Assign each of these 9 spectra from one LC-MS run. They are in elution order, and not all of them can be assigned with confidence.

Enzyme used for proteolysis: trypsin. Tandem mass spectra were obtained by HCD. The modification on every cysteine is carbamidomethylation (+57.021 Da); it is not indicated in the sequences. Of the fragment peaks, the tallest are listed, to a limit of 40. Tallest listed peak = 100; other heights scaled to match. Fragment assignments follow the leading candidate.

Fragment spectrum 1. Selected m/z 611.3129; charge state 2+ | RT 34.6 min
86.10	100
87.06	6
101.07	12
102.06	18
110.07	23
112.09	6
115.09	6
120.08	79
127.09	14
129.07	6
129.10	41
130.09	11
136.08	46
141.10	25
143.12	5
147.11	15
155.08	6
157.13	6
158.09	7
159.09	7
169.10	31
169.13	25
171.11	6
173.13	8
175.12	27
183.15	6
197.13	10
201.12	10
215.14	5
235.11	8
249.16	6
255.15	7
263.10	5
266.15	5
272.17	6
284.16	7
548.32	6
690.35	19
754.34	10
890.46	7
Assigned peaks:
m/z 86.10: immonium L/I
m/z 120.08: immonium F
m/z 129.10: y1-H2O
m/z 130.09: y1-NH3
m/z 141.10: a2
m/z 147.11: y1
m/z 169.10: b2
m/z 169.13: int. PV-CO
m/z 173.13: int. SL-CO
m/z 197.13: int. PV
m/z 201.12: int. SL
m/z 266.15: int. PVS-H2O
m/z 284.16: int. PVS
m/z 690.35: y6-CH4SO
m/z 754.34: y6
m/z 890.46: y8-CH4SO
Likeliest peptide: APVSLPM[Oxidation]DTFK (low)

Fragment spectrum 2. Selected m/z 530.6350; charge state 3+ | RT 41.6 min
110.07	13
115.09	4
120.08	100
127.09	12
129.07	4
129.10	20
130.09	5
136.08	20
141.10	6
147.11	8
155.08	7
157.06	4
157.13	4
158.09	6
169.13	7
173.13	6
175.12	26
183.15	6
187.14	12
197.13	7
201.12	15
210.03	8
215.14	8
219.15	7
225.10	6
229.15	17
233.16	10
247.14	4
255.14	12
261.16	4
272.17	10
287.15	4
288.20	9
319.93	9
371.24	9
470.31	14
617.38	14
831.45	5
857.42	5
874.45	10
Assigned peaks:
m/z 120.08: immonium F
m/z 158.09: y1-NH3
m/z 169.13: int. VP-CO
m/z 175.12: y1
m/z 197.13: int. VP
m/z 219.15: int. VF-CO
m/z 247.14: int. VF
m/z 255.14: y2-NH3
m/z 272.17: y2
m/z 287.15: b2-NH3
m/z 371.24: y3
m/z 470.31: y4
m/z 617.38: y5
m/z 857.42: b7-NH3
m/z 874.45: b7
Likeliest peptide: FRVK[Carbamyl]QGDVFVVPR (high)
Modified residues: carbamylation on K4
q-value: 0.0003
Residues whose order the peaks leave open: F1-D7

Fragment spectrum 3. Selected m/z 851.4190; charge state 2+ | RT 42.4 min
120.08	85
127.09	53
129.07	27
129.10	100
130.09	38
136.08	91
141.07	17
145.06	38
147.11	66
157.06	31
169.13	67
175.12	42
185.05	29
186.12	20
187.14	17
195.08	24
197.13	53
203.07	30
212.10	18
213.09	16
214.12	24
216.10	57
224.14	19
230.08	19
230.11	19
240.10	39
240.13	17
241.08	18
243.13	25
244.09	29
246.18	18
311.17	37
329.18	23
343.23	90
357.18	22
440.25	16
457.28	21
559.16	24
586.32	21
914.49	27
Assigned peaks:
m/z 129.10: y1-H2O
m/z 130.09: y1-NH3
m/z 145.06: b2
m/z 147.11: y1
m/z 246.18: y2
m/z 311.17: int. NPV
m/z 329.18: int. ISQ
m/z 343.23: y3
m/z 357.18: int. IEN
m/z 440.25: y4-NH3
m/z 457.28: y4
m/z 559.16: b6-NH3
m/z 586.32: y5
m/z 914.49: y8
Likeliest peptide: SGSDDNVISQIENPVK (high)
Modified residues: none
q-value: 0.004
Residues whose order the peaks leave open: S1-G2, S3-I8, S9-I11

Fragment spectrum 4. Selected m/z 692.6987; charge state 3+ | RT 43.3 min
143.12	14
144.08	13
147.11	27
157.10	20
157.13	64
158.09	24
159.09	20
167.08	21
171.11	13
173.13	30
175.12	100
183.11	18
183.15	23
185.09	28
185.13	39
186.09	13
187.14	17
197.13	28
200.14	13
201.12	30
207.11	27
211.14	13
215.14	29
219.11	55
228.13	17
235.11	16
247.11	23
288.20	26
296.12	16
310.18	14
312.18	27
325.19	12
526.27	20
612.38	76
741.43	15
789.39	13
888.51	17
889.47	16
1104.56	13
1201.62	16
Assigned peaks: -
Likeliest peptide: no peptide assigned

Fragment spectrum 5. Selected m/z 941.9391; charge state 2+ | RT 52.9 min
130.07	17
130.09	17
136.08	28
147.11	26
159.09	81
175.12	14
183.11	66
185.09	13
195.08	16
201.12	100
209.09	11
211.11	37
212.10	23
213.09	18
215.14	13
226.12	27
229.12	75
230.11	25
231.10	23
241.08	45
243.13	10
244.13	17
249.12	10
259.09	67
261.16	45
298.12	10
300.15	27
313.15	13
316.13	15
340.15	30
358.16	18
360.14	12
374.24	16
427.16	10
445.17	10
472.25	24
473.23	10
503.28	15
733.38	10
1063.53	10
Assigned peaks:
m/z 130.09: y1-NH3
m/z 147.11: y1
m/z 159.09: immonium W
m/z 201.12: a2
m/z 211.11: b2-H2O
m/z 212.10: int. TQ-H2O
m/z 213.09: int. TE-H2O
m/z 215.14: int. EL-CO
m/z 229.12: b2
m/z 230.11: int. TQ
m/z 231.10: int. TE
m/z 241.08: int. EQ[Deamidated]-H2O
m/z 243.13: int. EL
m/z 244.13: y2-NH3
m/z 249.12: int. FT
m/z 259.09: int. EQ[Deamidated]
m/z 261.16: y2
m/z 316.13: int. Q[Deamidated]W
m/z 340.15: b3-H2O
m/z 358.16: b3
m/z 360.14: int. TEE
m/z 374.24: y3
m/z 427.16: int. EQ[Deamidated]W-H2O
m/z 445.17: int. EQ[Deamidated]W
m/z 473.23: y8-NH3++
m/z 503.28: y4
m/z 733.38: y6
m/z 1063.53: y9
Likeliest peptide: EVEQ[Deamidated]WFTTQTEELNK (high)
Modified residues: deamidation on Q4
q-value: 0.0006
Residues whose order the peaks leave open: E1-V2, Q4-F6, T7-Q9, T10-E11

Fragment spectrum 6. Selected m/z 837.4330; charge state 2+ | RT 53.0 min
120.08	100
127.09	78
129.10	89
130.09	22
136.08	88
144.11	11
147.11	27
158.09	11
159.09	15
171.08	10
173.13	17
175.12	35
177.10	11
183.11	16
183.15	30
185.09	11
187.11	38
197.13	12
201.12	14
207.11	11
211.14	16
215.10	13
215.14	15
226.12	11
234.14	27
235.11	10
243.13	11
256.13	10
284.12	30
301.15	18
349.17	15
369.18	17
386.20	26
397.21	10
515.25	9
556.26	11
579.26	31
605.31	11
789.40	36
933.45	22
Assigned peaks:
m/z 129.10: y1-H2O
m/z 130.09: y1-NH3
m/z 147.11: y1
m/z 187.11: a2
m/z 215.10: b2
m/z 234.14: y2
m/z 349.17: y3
m/z 369.18: b3-NH3
m/z 386.20: b3
m/z 515.25: b4
m/z 556.26: int. PITED
m/z 579.26: y5
m/z 789.40: y7
m/z 933.45: y9
Likeliest peptide: DVK[Carbamyl]ELLGSPITEDSK (high)
Modified residues: carbamylation on K3
Residues whose order the peaks leave open: D1-V2, G7-S8, P9-I10, T11-E12

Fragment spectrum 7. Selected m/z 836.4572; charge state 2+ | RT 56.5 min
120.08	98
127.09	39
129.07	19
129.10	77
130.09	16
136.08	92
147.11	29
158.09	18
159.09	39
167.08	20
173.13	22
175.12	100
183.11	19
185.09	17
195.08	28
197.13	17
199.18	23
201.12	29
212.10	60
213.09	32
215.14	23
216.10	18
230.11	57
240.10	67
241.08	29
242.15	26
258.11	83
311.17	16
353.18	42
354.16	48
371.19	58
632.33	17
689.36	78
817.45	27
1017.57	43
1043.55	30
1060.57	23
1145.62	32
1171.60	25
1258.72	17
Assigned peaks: -
Likeliest peptide: no reliable match

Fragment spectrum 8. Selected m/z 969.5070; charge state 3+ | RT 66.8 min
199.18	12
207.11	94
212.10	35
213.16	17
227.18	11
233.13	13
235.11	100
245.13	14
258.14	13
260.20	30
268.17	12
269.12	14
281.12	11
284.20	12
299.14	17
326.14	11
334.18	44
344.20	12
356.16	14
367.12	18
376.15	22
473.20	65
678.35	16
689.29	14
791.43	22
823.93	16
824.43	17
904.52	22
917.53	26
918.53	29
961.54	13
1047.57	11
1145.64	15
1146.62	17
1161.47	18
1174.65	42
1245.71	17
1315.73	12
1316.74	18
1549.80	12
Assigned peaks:
m/z 260.20: y2
m/z 678.35: b6
m/z 791.43: b7
m/z 823.93: y14++
m/z 824.43: y14++ iso1
m/z 904.52: b8
m/z 961.54: b9
m/z 1174.65: y10
m/z 1549.80: y13
Likeliest peptide: KYESGLLLGPNSPPYDPNNFTDLILK with an M+1 precursor (high)
Modified residues: none
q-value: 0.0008
Residues whose order the peaks leave open: K1-L6, P10-S12, P14-D16, P17-I24, L25-K26

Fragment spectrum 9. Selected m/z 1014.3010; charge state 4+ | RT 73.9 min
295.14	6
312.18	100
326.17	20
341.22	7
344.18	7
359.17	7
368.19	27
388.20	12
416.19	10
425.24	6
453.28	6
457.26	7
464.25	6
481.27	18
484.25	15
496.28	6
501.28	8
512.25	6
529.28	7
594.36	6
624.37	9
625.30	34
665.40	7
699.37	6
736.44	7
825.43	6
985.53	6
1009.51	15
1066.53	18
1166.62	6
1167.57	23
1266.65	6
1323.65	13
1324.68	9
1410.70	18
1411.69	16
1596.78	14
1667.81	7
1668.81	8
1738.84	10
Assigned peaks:
m/z 312.18: y2
m/z 326.17: int. PDI
m/z 341.22: int. NIL
m/z 344.18: int. TLE
m/z 359.17: int. PNF
m/z 368.19: int. PGVN
m/z 388.20: a4
m/z 416.19: b4
m/z 425.24: int. PDIV
m/z 457.26: int. LTLE
m/z 481.27: int. PGVNI
m/z 496.28: int. PDIVA
m/z 501.28: a5
m/z 512.25: b5-NH3
m/z 529.28: b5
m/z 594.36: int. PGVNIL
m/z 625.30: y5
m/z 825.43: y7
m/z 985.53: b9
m/z 1009.51: y9
m/z 1066.53: y10
m/z 1166.62: y23++
m/z 1167.57: y11
m/z 1266.65: y12
m/z 1323.65: y13
m/z 1410.70: y14
m/z 1596.78: y15
m/z 1667.81: y16
m/z 1668.81: y16 iso1
m/z 1738.84: y17
Likeliest peptide: GPNFLTLEILKPDIVAPGVNILAAWSGVTGPSSLPTDHR with an M+1 precursor (high)
Modified residues: none
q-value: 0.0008
Residues whose order the peaks leave open: G1-F4, T6-I9, L10-A16, P17-L22, P31-S32, S33-L34, P35-D37, H38-R39